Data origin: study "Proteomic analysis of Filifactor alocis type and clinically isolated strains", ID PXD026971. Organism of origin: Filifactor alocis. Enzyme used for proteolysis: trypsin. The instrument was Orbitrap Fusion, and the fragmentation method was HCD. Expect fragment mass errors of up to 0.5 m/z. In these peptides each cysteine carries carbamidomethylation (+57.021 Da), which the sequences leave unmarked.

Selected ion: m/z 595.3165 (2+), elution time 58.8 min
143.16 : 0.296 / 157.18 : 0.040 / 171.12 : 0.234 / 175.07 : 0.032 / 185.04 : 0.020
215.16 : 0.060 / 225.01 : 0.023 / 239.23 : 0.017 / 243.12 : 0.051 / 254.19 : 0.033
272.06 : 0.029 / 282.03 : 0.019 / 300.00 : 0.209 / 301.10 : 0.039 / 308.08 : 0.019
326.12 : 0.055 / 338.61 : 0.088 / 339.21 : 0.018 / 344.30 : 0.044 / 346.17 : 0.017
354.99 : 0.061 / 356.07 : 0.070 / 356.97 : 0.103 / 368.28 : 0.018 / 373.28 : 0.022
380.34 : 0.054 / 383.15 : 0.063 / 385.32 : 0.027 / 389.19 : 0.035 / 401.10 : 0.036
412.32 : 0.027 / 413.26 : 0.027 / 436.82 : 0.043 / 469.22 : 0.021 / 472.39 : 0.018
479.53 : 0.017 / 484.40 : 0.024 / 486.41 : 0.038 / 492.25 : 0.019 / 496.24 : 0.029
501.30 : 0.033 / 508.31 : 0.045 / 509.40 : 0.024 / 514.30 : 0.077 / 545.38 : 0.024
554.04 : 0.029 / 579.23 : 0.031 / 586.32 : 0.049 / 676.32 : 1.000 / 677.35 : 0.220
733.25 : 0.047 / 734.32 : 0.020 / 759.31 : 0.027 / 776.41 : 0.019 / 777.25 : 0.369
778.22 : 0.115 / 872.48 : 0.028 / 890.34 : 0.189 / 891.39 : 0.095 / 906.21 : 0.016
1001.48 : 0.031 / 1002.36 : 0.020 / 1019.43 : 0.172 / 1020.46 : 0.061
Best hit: GIELTPATMTR
Assignment confidence: 0.99
Mods: none | Formula: C50H88N14O17S | Error: +1.0 ppm | Explained intensity: 71% | Backbone bonds with an ion: 7 of 10 | Protein: Lysine--tRNA ligase (lysS, D6GRE2) | Residues: 352-362 | Species: Filifactor alocis | Observed mass: 1188.618 Da | Order not fixed by the main ion series: G1-I2, T8-T10
Labelled peaks: 143.16 (a2), 171.12 (b2), 175.07 (y1), 272.06 (a3), 300.00 (b3), 338.61 (y6^2), 385.32 (a4), 496.24 (b5-H2O), 508.31 (y4), 514.30 (b5), 579.23 (y5), 586.32 (prec-H2O^2), 676.32 (y6), 677.35 (y6 isotope), 759.31 (y7-H2O), 777.25 (y7), 778.22 (y7 isotope), 872.48 (y8-H2O), 890.34 (y8), 891.39 (y8 isotope), 1001.48 (y9-H2O), 1019.43 (y9), 1020.46 (y9 isotope)